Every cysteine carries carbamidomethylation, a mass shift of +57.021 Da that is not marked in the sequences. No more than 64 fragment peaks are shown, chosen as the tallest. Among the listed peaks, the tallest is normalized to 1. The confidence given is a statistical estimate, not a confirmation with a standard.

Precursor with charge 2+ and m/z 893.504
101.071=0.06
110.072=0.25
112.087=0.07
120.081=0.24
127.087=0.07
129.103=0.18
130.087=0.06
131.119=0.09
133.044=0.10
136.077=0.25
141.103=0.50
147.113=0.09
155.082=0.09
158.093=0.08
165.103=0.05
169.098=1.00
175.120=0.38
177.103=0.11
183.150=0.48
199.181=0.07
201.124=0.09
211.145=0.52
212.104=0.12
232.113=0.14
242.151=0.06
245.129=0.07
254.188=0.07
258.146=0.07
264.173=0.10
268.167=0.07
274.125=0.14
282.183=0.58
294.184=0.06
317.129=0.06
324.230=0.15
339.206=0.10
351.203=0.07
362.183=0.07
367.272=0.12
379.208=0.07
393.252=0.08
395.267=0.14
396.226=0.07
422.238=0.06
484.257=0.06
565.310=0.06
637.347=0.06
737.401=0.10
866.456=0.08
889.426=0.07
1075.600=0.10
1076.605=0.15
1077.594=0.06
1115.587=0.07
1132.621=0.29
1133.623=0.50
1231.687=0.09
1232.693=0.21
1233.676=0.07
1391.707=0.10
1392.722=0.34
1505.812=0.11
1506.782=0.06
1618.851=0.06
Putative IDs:
#1 APLLCVGPLQTASVGFR - 99%
Molecular formula: C80H132N22O22S | Share of listed intensity explained: 68% | Bond coverage: 10 of 16 | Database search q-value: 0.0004 | Measured neutral mass: 1784.993 Da
Explained peaks: b2+ at 169.10 | b3+ at 282.18 | int(PL) at 211.15 | a2+ at 141.10 | b11-NH3+ at 1133.62 | int(PL-CO) at 183.15 | y1+ at 175.12 | y11+ at 1132.62 | F immonium at 120.08 | int(PLL) at 324.23 | int(LC) at 274.13 | b4+ at 395.27 | a4+ at 367.27 | C(cam) immonium at 133.04 | y7+ at 737.40 | b3-H2O+ at 264.17 | int(PLQ) at 339.21 | y10+ at 1075.60 | y13+ at 1391.71 | y12+ at 1231.69 | int(GP) at 155.08 | y1-NH3+ at 158.09 | y3+ at 379.21 | a3+ at 254.19 | y3-NH3+ at 362.18 | R-NH3 immonium at 112.09 | int(GP-CO) at 127.09 | int(GPLQ) at 396.23 | int(GPL) at 268.17 | int(ASV) at 258.15 | y11-NH3+ at 1115.59 | int(CVG) at 317.13 | y5+ at 565.31 | int(LQ) at 242.15 | Q immonium at 101.07

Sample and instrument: The study's record names Rattus norvegicus and Clonorchis sinensis. Experimental condition: time: adult stage. The peptides come from proteins digested with trypsin. Instrument for these spectra: LTQ Orbitrap Elite.